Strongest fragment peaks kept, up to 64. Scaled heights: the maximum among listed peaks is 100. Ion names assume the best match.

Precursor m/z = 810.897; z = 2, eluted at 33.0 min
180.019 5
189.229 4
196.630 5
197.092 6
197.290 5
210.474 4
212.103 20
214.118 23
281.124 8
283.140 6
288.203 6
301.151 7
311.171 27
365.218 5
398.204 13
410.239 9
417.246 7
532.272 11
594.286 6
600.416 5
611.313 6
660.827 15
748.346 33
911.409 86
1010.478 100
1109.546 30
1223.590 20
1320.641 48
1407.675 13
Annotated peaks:
- b2-NH3, 197.092
- internal PN, 212.103
- b2, 214.118
- b3-H2O, 283.140
- y2, 288.203
- b3, 301.151
- internal PNV, 311.171
- b4, 398.204
- internal PNVV, 410.239
- y3, 417.246
- y4, 532.272
- b6-NH3, 594.286
- b6, 611.313
- y11++, 660.827
- y6, 748.346
- y7, 911.409
- y8, 1010.478
- y9, 1109.546
- y10, 1223.590
- y11, 1320.641
- y12, 1407.675
Putative peptide: VNSPNVVYTDDEIR - 99%
Chemical formula: C69H109N19O26
Calculated mass: 1619.7791 Da
Matched intensity: 92%
Protein's organism: Chaetomium thermophilum

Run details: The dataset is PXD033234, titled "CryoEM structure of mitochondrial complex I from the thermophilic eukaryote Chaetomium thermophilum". Sample organism: Thermochaetoides thermophila. Experimental condition: material: purified mitochondrial complex I. The digest was prepared with trypsin. For these measurements the instrument was Orbitrap Fusion Lumos and fragmentation was done by HCD.